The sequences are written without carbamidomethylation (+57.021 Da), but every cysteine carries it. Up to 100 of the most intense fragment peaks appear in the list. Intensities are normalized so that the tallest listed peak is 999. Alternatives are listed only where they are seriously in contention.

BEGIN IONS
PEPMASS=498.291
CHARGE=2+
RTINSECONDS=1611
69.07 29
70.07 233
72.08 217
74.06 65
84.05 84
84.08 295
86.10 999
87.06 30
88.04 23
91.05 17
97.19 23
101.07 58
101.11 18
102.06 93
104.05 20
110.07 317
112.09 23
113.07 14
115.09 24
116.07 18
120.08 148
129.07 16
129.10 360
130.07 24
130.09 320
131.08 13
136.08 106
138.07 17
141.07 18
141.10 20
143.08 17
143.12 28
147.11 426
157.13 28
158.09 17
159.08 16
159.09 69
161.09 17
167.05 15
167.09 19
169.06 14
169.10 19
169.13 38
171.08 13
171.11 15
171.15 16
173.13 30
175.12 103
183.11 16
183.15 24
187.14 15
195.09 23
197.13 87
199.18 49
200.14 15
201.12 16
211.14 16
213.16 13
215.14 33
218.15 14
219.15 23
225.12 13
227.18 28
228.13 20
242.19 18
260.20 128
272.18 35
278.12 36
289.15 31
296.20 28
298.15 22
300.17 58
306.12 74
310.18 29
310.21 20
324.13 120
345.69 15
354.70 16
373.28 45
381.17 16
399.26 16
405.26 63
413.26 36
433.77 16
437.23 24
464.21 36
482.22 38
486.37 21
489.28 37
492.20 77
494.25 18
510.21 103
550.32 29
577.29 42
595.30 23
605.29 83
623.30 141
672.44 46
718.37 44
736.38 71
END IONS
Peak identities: 147.11 [y1], 260.20 [y2], 373.28 [y3], 486.37 [y4], 672.44 [y5], 405.26 [y6++], 433.77 [y7++], 324.13 [b3], 510.21 [b4], 623.30 [b5], 736.38 [b6], 129.10 [y1-H2O], 130.09 [y1-NH3], 242.19 [y2-H2O], 169.06 [b2-H2O], 306.12 [b3-H2O], 492.20 [b4-H2O], 605.29 [b5-H2O], 718.37 [b6-H2O], 102.06 [a1], 159.08 [a2], 482.22 [a4], 595.30 [a5], 489.28 [precursor-H2O++], 167.09 [internal GH-CO], 195.09 [internal GH], 199.18 [internal II-CO], 227.18 [internal II], 272.18 [internal WI-CO], 300.17 [internal WI], 381.17 [internal GHW], 413.26 [internal WII], 437.23 [internal HWI], 494.25 [internal GHWI], 550.32 [internal HWII], 84.05 [imm. E-H2O], 84.08 [imm. K-NH3], 86.10 [imm. L/I], 101.11 [imm. K], 110.07 [imm. H], 159.09 [imm. W]
Leading candidate: EGHWIIIK [almost certain]
Mods: none
Molecular formula: C48H74N12O11
Monoisotopic mass: 994.5600 Da
Explained intensity: 68%
Cleavages seen: 7 of 7
Measured neutral mass: 994.567 Da

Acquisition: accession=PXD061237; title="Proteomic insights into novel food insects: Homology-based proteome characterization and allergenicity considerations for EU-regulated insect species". Experimental condition: material: dried whole insect powder. Protease for the digest: trypsin. Which instrument? Q Exactive HF.